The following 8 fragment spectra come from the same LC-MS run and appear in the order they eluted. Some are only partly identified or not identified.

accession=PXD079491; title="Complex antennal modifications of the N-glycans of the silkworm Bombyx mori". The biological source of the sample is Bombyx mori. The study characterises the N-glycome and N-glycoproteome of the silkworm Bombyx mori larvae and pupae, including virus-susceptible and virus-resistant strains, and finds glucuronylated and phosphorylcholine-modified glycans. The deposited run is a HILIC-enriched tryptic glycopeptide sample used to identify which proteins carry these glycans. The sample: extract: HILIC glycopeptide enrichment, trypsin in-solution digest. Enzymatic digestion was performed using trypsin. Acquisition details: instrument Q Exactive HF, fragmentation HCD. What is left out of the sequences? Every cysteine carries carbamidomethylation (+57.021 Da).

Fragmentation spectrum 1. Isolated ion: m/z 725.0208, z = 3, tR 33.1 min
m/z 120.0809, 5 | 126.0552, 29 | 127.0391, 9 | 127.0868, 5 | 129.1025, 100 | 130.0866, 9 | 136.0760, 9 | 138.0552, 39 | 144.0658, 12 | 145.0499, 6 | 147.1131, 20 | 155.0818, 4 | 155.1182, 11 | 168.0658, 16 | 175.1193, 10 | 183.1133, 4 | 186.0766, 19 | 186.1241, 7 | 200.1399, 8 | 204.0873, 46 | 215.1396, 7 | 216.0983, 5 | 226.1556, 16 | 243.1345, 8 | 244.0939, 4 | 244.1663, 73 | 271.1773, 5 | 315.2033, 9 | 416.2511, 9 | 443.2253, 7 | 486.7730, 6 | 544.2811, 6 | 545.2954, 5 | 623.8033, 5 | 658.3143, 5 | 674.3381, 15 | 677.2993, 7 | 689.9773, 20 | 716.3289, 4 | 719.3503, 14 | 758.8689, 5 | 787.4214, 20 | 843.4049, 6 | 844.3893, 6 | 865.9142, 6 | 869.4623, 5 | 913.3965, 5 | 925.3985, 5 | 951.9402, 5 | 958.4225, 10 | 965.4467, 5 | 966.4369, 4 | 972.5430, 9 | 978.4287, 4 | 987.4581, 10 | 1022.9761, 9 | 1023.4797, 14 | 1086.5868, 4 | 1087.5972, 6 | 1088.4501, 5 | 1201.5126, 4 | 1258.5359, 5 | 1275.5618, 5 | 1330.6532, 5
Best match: KAAGDTNGQDENGKIEETAPK (high, 99%)
Mass error: +5.1 ppm; Share of listed intensity explained: 56%; Order not fixed by the main ion series: G4-D5, T6-N7, G8-Q9
Explained peaks:
| m/z | ion |
|---|---|
| 127.0868 | b3-H2O^2 |
| 129.1025 | y1-H2O |
| 130.0866 | y1-NH3 |
| 147.1131 | y1 |
| 183.1133 | b2-NH3 |
| 200.1399 | b2 |
| 226.1556 | y2-H2O |
| 244.0939 | internal-AGD |
| 244.1663 | y2 |
| 271.1773 | b3 |
| 315.2033 | y3 |
| 416.2511 | y4 |
| 443.2253 | b5 |
| 486.7730 | y9^2 |
| 545.2954 | y5 |
| 658.3143 | b7 |
| 674.3381 | y6 |
| 719.3503 | precursor-NH3^3 |
| 787.4214 | y7 |
| 843.4049 | b9 |
| 865.9142 | y16^2 |
| 951.9402 | y18^2 |
| 958.4225 | b10 |
| 965.4467 | b19^2 |
| 972.5430 | y9 |
| 987.4581 | y19^2 |
| 1022.9761 | y20^2 |
| 1023.4797 | y20^2+i |
| 1086.5868 | y10 |
| 1201.5126 | b12 |
| 1258.5359 | b13 |
| 1330.6532 | y12 |

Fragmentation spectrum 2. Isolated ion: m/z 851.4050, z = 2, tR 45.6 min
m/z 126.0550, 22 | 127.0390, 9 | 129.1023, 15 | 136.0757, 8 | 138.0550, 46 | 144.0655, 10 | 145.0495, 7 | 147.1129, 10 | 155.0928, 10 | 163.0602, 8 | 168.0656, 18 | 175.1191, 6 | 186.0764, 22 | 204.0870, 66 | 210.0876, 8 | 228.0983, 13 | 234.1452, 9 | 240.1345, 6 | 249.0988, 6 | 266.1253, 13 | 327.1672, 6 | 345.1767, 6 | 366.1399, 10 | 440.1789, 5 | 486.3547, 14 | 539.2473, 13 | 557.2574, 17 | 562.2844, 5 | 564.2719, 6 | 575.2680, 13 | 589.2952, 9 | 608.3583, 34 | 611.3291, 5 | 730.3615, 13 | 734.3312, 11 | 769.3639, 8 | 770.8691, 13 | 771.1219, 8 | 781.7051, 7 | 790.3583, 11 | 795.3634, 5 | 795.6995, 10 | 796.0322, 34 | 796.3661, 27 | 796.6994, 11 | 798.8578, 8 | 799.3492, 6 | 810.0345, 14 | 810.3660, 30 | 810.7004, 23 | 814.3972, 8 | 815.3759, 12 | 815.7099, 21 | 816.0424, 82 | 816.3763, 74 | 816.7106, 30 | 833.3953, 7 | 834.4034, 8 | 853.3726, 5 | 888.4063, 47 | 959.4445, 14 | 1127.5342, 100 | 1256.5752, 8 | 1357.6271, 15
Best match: GSTVTEPAAPSDAGGDAAK (fairly high, 90%)
Mass error: +5.9 ppm; Share of listed intensity explained: 27%; Order not fixed by the main ion series: G1-V4, P7-A8, P10-D12, A13-A18
Explained peaks:
| m/z | ion |
|---|---|
| 129.1023 | y1-H2O |
| 147.1129 | y1 |
| 228.0983 | b3-H2O |
| 240.1345 | internal-PAA |
| 327.1672 | b4-H2O |
| 345.1767 | b4 |
| 539.2473 | internal-PAAPSD |
| 557.2574 | b6-H2O |
| 564.2719 | y13^2 |
| 575.2680 | b6 |
| 589.2952 | y7 |
| 814.3972 | b9 |
| 888.4063 | y10 |
| 959.4445 | y11 |
| 1127.5342 | y13 |
| 1256.5752 | y14 |
| 1357.6271 | y15 |

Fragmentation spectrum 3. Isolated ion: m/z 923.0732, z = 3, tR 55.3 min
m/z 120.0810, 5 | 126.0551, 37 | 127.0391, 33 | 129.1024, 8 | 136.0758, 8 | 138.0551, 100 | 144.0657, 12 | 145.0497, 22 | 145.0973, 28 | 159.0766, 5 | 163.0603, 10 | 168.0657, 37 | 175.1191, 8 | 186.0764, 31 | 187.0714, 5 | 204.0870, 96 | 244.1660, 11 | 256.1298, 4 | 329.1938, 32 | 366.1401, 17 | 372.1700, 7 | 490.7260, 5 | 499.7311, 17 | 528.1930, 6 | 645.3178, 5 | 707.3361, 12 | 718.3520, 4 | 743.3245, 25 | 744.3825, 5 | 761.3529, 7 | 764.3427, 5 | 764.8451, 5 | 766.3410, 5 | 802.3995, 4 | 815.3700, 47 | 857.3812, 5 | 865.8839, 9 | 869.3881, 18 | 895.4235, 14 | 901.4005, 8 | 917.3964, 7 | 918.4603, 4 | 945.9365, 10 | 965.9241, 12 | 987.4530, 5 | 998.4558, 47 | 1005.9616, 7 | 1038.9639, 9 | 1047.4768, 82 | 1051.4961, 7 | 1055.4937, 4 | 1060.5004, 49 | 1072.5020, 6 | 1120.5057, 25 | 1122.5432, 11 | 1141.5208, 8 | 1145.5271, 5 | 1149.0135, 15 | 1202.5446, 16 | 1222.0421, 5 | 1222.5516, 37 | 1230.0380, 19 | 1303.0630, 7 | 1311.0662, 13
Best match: GEEEAAAVSSQGSEPSSPHQQIAEEGR (low, 60%); alternatively other (low, 40%)
Explained peaks:
| m/z | ion |
|---|---|
| 159.0766 | a2 |
| 175.1191 | y1 |
| 187.0714 | b2 |
| 718.3520 | y13^2 |
| 802.3995 | y7 |
| 1005.9616 | y19^2 |
| 1055.4937 | y20^2 |

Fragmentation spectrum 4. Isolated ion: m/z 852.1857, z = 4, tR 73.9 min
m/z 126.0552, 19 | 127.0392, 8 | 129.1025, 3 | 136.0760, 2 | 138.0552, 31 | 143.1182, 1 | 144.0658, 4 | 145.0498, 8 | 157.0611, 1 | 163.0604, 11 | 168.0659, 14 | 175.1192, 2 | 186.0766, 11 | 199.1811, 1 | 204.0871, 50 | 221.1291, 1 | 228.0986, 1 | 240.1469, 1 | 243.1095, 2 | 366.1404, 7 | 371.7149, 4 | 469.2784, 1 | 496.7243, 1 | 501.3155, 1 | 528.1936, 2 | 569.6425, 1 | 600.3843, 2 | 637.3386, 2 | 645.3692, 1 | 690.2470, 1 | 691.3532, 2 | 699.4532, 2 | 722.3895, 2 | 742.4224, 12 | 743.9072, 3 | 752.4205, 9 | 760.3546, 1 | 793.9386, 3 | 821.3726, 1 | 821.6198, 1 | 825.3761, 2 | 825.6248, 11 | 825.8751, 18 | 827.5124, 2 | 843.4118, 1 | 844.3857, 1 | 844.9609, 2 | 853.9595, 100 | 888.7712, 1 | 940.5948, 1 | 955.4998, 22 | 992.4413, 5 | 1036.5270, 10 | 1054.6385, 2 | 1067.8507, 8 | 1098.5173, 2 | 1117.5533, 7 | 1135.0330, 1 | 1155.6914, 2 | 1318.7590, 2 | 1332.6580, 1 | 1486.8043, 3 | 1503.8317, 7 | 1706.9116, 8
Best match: LLNQPPPQPVHHQQYPTSGTGNSGQPSAAQLR (low, 60%); alternatively other (low, 40%)
Explained peaks:
| m/z | ion |
|---|---|
| 136.0760 | immonium Y |
| 175.1192 | y1 |
| 199.1811 | a2 |
| 371.7149 | y7^2 |
| 469.2784 | b4 |
| 645.3692 | y6 |
| 742.4224 | y7 |
| 743.9072 | b13^2 |
| 888.7712 | b25^3 |
| 1332.6580 | b25^2 |
| 1486.8043 | b13 |

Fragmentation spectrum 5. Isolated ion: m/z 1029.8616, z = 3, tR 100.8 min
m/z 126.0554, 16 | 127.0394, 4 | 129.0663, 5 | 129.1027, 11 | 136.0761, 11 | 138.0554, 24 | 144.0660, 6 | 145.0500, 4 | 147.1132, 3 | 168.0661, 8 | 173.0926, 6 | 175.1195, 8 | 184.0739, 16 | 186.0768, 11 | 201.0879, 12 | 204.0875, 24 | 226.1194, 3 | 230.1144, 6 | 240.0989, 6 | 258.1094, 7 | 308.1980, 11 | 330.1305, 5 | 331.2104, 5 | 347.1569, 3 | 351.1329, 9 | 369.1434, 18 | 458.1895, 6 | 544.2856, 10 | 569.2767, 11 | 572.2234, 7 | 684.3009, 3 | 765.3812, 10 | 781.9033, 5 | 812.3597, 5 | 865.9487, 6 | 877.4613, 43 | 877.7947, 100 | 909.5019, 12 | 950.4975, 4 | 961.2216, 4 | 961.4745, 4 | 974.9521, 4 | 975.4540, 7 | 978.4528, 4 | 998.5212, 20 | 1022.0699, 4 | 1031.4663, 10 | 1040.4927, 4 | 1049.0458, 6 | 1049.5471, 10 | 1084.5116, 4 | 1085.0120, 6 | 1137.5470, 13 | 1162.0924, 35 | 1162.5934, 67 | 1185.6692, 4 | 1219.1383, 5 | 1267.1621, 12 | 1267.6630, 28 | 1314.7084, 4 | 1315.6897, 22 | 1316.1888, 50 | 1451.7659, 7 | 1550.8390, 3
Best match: AEEQPPLPETPPAPAPPARPEELEPGSQR (fairly high, 90%)
Mass error: +10.4 ppm; Share of listed intensity explained: 41%; Order not fixed by the main ion series: A1-E2, P6-L7, P8-E9, P11-A13, P14-A15, P16-E24, P25-Q28
Explained peaks:
| m/z | ion |
|---|---|
| 173.0926 | a2 |
| 175.1195 | y1 |
| 201.0879 | b2 |
| 308.1980 | internal-PPL |
| 330.1305 | b3 |
| 458.1895 | b4 |
| 544.2856 | y5 |
| 765.3812 | b7 |
| 781.9033 | y14^2 |
| 865.9487 | y16^2 |
| 998.5212 | y19^2 |
| 1049.0458 | y20^2 |
| 1049.5471 | y20^2+i |
| 1162.0924 | y22^2 |
| 1162.5934 | y22^2+i |
| 1267.1621 | y24^2 |
| 1267.6630 | y24^2+i |
| 1315.6897 | y25^2 |
| 1316.1888 | y25^2+i |

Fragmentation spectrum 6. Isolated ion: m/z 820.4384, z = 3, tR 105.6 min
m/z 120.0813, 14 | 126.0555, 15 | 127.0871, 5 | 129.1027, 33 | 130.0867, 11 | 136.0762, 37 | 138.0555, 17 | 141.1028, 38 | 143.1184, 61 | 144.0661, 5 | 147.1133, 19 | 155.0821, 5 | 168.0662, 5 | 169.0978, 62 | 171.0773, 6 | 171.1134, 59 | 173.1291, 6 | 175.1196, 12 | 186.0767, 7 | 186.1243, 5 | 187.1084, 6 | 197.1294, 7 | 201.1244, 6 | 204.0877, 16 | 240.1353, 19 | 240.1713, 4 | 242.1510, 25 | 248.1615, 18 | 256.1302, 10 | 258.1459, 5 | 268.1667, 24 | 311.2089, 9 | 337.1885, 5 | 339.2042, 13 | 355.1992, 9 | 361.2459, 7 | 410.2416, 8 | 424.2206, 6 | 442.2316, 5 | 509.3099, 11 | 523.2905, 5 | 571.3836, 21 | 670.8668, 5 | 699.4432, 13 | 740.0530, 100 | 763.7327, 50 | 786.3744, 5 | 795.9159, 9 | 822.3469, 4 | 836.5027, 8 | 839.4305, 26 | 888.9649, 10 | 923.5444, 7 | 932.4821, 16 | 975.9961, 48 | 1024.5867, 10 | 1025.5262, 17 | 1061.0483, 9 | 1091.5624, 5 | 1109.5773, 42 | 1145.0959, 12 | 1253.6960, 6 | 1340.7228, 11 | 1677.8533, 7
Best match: AVAPAVSSVSSYSTQTSHGAPLLTK (high, 99%)
Mass error: +9.3 ppm; Share of listed intensity explained: 83%; Order not fixed by the main ion series: A1-V2, S11-Y12, T14-Q15, T16-S17, G19-A20, P21-L22
Explained peaks:
| m/z | ion |
|---|---|
| 129.1027 | y1-H2O |
| 130.0867 | y1-NH3 |
| 136.0762 | immonium Y |
| 141.1028 | internal-AP-CO |
| 143.1184 | a2 |
| 147.1133 | y1 |
| 169.0978 | internal-AP |
| 171.1134 | b2 |
| 187.1084 | internal-VS |
| 240.1353 | internal-APA |
| 242.1510 | b3 |
| 248.1615 | y2 |
| 258.1459 | internal-AVS |
| 268.1667 | internal-VAP |
| 311.2089 | a4 |
| 339.2042 | b4 |
| 355.1992 | internal-PAVS |
| 361.2459 | y3 |
| 410.2416 | b5 |
| 442.2316 | internal-PAVSS |
| 509.3099 | b6 |
| 571.3836 | y5 |
| 670.8668 | y13^2 |
| 699.4432 | y7 |
| 740.0530 | y22^3 |
| 763.7327 | y23^3 |
| 795.9159 | y15^2 |
| 836.5027 | y8 |
| 839.4305 | y16^2 |
| 888.9649 | y17^2 |
| 932.4821 | y18^2 |
| 975.9961 | y19^2 |
| 1024.5867 | y10 |
| 1025.5262 | y20^2 |
| 1061.0483 | y21^2 |
| 1109.5773 | y22^2 |
| 1145.0959 | y23^2 |
| 1253.6960 | y12 |
| 1340.7228 | y13 |
| 1677.8533 | y16 |

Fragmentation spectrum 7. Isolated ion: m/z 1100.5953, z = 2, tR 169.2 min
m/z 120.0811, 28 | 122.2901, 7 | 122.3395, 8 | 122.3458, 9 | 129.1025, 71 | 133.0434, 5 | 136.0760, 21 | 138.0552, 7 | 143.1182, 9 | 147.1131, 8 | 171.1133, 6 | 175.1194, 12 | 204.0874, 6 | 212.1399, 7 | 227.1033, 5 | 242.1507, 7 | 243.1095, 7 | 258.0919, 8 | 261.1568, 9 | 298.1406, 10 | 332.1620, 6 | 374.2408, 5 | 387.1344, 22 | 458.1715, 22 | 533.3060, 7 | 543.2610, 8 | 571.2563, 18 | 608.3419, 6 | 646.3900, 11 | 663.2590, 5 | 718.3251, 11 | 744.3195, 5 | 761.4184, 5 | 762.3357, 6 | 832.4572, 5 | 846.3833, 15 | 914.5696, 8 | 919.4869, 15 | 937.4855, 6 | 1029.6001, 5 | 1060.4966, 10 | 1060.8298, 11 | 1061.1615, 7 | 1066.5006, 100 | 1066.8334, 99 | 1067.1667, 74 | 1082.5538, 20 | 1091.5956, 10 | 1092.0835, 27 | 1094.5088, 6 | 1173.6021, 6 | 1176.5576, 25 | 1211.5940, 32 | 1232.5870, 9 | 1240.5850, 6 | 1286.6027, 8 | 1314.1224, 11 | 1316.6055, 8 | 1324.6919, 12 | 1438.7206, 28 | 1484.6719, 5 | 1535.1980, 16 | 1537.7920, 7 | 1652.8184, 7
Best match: RPLPASAESFDDLLIIESAR (low, 60%); alternatively other (low, 40%)
Explained peaks:
| m/z | ion |
|---|---|
| 120.0811 | immonium F |
| 175.1194 | y1 |
| 914.5696 | y8 |
| 1029.6001 | y9 |
| 1091.5956 | precursor-H2O^2 |
| 1092.0835 | precursor-NH3^2 |
| 1286.6027 | b12 |
Looks chimeric with: SSGGGTTDVNIEYSADLSALSR (2+, m/z 1100.53): y5 533.3060, y6 646.3900, b8 663.2590, y7 761.4184, y8 832.4572, y9 919.4869, y10 1082.5538, y11 1211.5940, y13 1438.7206, y14 1537.7920, y15 1652.8184

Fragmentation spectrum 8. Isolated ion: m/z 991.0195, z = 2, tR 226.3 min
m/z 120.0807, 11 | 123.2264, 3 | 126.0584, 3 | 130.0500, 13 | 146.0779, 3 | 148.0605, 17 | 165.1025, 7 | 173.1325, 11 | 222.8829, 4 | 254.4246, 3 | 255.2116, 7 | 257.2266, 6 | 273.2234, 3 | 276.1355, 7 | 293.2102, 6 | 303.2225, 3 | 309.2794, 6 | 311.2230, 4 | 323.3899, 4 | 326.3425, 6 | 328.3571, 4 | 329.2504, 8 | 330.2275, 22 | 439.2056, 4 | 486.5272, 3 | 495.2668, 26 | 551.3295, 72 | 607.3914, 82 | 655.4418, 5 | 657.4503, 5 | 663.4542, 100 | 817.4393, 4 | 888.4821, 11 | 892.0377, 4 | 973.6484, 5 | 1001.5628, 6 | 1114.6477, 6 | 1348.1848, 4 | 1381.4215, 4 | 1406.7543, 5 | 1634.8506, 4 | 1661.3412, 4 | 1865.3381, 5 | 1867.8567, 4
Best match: FQAEVYELLAQVENVTK (fairly high, 90%)
Mass error: +2.0 ppm; Share of listed intensity explained: 10%; Order not fixed by the main ion series: F1-Q2, E4-V5, Y6-E7, Q11-K17
Explained peaks:
| m/z | ion |
|---|---|
| 120.0807 | immonium F |
| 276.1355 | b2 |
| 817.4393 | y7 |
| 888.4821 | y8 |
| 1001.5628 | y9 |
| 1114.6477 | y10 |
| 1406.7543 | y12 |
| 1634.8506 | y14 |